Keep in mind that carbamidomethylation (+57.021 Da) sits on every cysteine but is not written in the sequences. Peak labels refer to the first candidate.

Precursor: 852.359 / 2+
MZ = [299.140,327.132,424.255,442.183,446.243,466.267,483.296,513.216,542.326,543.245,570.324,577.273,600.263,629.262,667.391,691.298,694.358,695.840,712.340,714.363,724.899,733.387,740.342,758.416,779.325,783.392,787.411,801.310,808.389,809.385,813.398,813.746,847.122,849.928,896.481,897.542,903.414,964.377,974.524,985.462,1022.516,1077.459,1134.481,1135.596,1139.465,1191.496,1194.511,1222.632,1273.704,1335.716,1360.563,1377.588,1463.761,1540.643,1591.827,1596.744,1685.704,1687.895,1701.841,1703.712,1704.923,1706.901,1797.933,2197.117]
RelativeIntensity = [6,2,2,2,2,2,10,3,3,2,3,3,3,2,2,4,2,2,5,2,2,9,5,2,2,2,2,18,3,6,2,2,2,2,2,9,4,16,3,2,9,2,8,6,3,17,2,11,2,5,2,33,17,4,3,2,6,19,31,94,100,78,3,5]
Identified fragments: {"y6": 801.310, "y7 +Y": 964.377, "y8 +L": 1077.459, "y9 +G": 1134.481, "y10 +G": 1191.496, "y11 +W": 1377.588, "y12 +Y": 1540.643, "b2 +YY": 327.132, "b3 +W": 513.216, "b6 +GGL": 740.342, "b7 +Y": 903.414, "y11-NH3": 1360.563, "a2": 299.140, "precursor": 1703.712}
Rank 1: YYWGGLYSW(diox)DM(ox)SK
Chance of being right: 85%
Formula: C80H102N16O24S
Share of listed intensity explained: 35%
Observed mass: 1702.703 Da

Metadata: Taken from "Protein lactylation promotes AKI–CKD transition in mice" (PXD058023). Sample: Mus musculus. Conditions of this sample: material: kidney. The peptides come from proteins digested with trypsin. Source instrument: timsTOF Pro. Multiply charged fragments may be listed at their singly charged m/z, since the data were charge-deconvoluted.